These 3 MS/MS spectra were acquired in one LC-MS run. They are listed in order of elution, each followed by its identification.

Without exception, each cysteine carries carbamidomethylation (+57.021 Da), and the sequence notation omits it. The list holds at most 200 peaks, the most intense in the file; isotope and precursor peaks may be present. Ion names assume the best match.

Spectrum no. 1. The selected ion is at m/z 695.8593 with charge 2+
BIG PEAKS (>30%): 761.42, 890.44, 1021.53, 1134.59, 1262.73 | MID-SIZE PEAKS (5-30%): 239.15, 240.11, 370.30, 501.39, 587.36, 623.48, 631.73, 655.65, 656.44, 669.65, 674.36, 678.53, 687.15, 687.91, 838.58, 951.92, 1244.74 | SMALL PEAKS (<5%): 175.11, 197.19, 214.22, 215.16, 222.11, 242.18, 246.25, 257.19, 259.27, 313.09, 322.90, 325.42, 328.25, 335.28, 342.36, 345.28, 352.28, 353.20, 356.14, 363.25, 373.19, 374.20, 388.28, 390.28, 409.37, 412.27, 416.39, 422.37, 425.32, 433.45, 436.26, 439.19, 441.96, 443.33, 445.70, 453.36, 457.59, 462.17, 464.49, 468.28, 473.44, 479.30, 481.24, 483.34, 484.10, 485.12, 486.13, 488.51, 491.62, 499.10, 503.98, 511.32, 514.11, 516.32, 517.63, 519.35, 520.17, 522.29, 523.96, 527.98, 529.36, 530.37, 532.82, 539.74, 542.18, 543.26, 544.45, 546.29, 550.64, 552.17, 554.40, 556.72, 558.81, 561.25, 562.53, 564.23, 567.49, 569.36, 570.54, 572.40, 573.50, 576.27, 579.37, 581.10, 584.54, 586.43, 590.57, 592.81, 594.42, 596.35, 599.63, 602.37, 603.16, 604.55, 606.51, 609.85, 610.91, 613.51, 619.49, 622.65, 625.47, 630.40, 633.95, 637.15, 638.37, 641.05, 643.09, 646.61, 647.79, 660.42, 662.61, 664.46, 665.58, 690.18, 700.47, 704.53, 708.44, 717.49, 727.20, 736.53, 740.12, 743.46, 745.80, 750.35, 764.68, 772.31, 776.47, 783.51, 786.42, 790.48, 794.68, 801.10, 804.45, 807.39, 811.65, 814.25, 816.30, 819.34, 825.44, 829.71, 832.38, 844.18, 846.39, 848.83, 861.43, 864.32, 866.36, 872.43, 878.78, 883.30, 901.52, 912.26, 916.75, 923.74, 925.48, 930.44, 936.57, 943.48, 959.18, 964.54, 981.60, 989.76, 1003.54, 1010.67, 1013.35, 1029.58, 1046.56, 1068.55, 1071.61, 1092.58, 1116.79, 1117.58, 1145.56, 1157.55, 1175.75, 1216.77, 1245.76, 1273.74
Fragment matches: y11 1134.59, y10 1021.53, y9 890.44, y12 1262.73, y8 761.42, parent-H2O++ 687.15, y7-H2O 656.44, y7 674.36, y12-H2O 1244.74, b4 501.39, b2-H2O 239.15, y6 587.36, b3 370.30, y9-H2O 872.43, b11 1145.56, b3-H2O 352.28, b2 257.19, b5 630.40, y12-H2O 13C 1245.76, b8 861.43, y5 530.37, b12 1216.77, b10 1046.56, y3 345.28, y1 175.11, b7 804.45, b7-H2O 786.42, y10-H2O 1003.54
Matches:
1) KQLMESSGNAVAR (firm, 99%)

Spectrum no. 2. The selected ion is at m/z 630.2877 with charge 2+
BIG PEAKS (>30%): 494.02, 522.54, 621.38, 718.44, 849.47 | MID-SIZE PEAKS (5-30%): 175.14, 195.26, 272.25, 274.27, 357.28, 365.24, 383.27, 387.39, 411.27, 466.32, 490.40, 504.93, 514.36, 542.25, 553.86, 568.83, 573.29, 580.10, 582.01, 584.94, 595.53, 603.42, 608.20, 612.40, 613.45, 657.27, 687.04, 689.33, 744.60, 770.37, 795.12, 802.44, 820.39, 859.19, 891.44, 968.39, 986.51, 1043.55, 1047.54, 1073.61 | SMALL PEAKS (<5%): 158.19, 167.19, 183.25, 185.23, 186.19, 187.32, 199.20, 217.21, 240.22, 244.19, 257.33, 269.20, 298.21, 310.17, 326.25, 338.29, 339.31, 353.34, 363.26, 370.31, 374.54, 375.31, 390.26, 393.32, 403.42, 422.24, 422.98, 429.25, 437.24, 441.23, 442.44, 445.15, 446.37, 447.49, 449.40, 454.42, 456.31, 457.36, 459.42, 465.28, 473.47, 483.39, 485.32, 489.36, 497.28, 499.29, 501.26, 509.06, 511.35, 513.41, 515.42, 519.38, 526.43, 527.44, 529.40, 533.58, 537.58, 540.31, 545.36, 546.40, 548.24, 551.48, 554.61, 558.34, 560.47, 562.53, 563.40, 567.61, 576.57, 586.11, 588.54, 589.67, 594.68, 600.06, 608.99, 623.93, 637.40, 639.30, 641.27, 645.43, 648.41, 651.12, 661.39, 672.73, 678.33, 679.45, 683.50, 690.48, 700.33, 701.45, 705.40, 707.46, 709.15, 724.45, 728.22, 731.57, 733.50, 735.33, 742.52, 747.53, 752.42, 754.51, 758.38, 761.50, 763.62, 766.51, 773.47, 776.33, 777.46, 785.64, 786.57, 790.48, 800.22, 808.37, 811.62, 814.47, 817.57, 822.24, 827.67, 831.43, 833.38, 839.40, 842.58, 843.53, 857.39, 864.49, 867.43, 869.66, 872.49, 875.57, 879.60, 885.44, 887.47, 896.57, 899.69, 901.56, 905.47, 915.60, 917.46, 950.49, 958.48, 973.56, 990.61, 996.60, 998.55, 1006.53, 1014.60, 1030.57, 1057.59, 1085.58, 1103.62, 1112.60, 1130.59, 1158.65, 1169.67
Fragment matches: y7 849.47, y6 718.44, y9++ 522.54, parent-H2O++ 621.38, y8++ or b9++ 494.02, y5 603.42, b4 411.27, y10++ 580.10, y8 986.51, a4 383.27, y2 274.27, y9 1043.55, y4 490.40, b6 657.27, b7 770.37, b5 542.25, y1 175.14, b9-H2O 968.39, b6-H2O 639.30, b7-H2O 752.42, b8 857.39, b10 1085.58, y7-H2O 831.43, b8-H2O 839.40
Matches:
1) TDGHMDISEVR (firm, 99%)

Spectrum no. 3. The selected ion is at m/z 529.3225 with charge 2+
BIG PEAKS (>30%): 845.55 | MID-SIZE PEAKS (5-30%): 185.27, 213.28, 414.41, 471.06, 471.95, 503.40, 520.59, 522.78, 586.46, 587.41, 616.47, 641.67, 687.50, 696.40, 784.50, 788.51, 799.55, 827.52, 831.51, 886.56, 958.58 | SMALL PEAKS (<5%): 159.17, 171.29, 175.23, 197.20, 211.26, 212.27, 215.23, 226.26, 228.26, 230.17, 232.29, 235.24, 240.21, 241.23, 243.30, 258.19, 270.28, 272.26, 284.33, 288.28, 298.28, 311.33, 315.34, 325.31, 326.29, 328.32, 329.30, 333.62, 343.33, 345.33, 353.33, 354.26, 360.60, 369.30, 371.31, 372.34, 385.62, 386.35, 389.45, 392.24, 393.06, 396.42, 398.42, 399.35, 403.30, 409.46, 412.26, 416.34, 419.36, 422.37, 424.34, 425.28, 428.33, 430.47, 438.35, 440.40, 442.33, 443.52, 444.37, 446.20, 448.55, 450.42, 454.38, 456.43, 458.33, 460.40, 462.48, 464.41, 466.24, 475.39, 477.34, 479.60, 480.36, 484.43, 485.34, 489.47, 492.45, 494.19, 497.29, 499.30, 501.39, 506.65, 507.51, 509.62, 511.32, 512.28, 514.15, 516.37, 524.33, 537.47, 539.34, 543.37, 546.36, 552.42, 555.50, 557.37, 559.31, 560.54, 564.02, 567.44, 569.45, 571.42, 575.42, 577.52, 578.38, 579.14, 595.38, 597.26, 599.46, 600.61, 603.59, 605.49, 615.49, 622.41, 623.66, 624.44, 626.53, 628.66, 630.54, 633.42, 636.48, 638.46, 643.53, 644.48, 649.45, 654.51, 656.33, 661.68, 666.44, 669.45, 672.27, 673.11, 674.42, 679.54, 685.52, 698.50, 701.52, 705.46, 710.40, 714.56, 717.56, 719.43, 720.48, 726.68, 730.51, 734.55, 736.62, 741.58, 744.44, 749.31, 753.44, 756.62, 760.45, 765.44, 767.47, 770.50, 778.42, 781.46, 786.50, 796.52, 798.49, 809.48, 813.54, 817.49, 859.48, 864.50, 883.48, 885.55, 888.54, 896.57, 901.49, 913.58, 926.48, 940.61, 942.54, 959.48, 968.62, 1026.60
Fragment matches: y9 845.55, a2 185.27, y7 687.50, y6 616.47, y5 503.40, y9-H2O 827.52, y8 788.51, b2 213.28, y10 958.58, b4-H2O 353.33, y4 416.34, b5 442.33, b4 371.31, b7-H2O 624.44, y5-H2O 485.34, y6-NH3 599.46, a4 343.33, b3 270.28, y7-H2O 669.45, y1 175.23, b5-H2O 424.34, b6-H2O 537.47, b6 555.50, y10 13C 959.48
Matches:
1) VIGTALSAIGR (firm, 99%)

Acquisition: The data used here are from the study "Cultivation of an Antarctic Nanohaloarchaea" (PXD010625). Recorded for this sample: run type: fraction series; organism: Candidatus Nanohaloarchaeum antarcticus with Halorubrum lacusprofundi (enrichment co-culture); material: cells (whole cell protein extract); extract: SDS-PAGE gel slice, in-gel trypsin digest; fraction: gel slice 52-95 kDa. The digestion used trypsin. These spectra were measured on Orbitrap Fusion Lumos. Fragment m/z values are accurate only to about 0.5.